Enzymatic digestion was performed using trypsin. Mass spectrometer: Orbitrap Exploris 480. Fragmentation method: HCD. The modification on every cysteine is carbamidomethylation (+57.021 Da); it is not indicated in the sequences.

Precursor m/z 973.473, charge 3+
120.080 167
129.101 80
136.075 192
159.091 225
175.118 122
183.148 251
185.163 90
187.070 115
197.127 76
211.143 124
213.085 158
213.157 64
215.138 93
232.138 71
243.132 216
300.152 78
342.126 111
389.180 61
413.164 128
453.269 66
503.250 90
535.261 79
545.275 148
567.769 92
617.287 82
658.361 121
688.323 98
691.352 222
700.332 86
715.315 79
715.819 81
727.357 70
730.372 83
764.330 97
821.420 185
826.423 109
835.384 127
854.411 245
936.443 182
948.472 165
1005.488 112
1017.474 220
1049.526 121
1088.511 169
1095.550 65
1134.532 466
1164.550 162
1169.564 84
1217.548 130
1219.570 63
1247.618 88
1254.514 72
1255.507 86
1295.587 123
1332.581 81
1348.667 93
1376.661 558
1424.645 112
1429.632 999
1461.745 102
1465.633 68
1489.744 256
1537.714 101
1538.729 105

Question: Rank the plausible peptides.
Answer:
- SRIESDFLGELEIPDEAYYGVQTMR, probable, 90%

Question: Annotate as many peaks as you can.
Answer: 1429.632 (y12) | 1376.661 (b12) | 1134.532 (b10) | 1489.744 (b13) | 183.148 (internal-IP-CO) | 854.411 (y7) | 691.352 (y6) | 1017.474 (y8) | 243.132 (internal-IE) | 136.075 (imm Y) | 1088.511 (y9) | 120.080 (imm F) | 948.472 (b8) | 1164.550 (y20-H2O 2+) | 213.085 (internal-PD) | 1217.548 (y10) | 413.164 (internal-PDEA) | 835.384 (b7) | 211.143 (internal-IP) | 175.118 (y1) | 187.070 (internal-GE) | 1005.488 (b9) | 342.126 (internal-PDE) | 1461.745 (a13) | 688.323 (b6) | 215.138 (internal-IE-CO) | 1348.667 (a12) | 567.769 (b10 2+) | 503.250 (b9 2+) | 1247.618 (b11) | 715.819 (y12 2+ isotope) | 1332.581 (y11) | 715.315 (y12 2+) | 535.261 (y4) | 300.152 (internal-LGE) | 453.269 (internal-LEIP)

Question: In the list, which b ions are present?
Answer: b6, b7, b8, b9, b10, b11, b12 and b13.

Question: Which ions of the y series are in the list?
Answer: y1, y4, y6, y7, y8, y9, y10, y11 and y12.

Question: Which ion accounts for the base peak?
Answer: The m/z 1429.632 peak is y12, meaning the last 12 residues (PDEAYYGVQTMR), charge 1+.

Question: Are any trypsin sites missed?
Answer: 1 in total, after R2.